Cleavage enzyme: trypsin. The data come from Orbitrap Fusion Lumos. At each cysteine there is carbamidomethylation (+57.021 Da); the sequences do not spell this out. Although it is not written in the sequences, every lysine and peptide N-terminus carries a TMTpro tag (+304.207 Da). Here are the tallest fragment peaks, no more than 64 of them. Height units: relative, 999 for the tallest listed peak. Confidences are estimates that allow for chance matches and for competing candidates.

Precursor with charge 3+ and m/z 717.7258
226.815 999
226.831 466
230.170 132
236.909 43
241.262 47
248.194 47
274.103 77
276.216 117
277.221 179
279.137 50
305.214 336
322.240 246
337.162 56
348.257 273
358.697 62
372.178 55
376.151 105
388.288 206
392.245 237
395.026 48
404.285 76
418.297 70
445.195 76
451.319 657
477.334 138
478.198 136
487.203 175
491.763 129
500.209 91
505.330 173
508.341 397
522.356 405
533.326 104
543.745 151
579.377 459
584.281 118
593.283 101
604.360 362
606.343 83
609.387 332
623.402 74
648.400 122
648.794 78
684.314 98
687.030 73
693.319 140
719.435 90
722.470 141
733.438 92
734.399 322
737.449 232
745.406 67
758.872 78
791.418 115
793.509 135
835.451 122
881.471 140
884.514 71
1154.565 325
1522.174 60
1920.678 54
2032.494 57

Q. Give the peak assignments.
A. 274.10 -> TGD internal, 305.21 -> cleaved tag, 404.29 -> b1, 451.32 -> y1, 508.34 -> y2, 579.38 -> y3, 606.34 -> b3, 719.44 -> y5-H2O, 734.40 -> b4, 737.45 -> y5, 881.47 -> b5, 884.51 -> y6, 1154.57 -> b8

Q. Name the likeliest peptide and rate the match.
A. VDSQFTGDIFGTAGK
Confidence: 0.99
Runners-up: none found

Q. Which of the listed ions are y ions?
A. y1, y2, y3, y5 and y6.

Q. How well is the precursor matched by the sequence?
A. By calculation the m/z is 717.7241, which means an error of +2.4 ppm.

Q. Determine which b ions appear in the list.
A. b1, b3, b4, b5 and b8.